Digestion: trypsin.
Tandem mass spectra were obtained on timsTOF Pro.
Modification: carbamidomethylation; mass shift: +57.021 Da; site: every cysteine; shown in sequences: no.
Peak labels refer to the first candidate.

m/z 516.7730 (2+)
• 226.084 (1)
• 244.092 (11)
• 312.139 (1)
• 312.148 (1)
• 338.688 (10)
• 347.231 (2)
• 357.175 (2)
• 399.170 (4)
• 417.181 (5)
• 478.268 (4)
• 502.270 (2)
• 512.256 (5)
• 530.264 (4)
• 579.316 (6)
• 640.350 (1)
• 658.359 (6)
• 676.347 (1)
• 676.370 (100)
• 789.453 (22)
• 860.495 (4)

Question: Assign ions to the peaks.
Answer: y3 +SLK 347.231; y4 +M 478.268; y5 +T 579.316; y6 +P 676.370; y6^2 338.688; y7 +L 789.453; y8 +A 860.495; b3 +DGA 244.092; b4 +L 357.175; y6-H2O 658.359; b3-H2O 226.084; internal PTMS 417.181; internal PTMSL 530.264

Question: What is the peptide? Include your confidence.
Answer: DGALPTMSLK, 99%

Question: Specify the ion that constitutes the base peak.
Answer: The peak at m/z 676.370 is y6: the last 6 residues (PTMSLK), charge 1+.

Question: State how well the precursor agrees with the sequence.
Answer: The error is -0.7 ppm relative to the theoretical m/z of 516.7733.

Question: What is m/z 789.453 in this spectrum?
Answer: The peak at m/z 789.453 belongs to y7, i.e. the last 7 residues (LPTMSLK), charge 1+.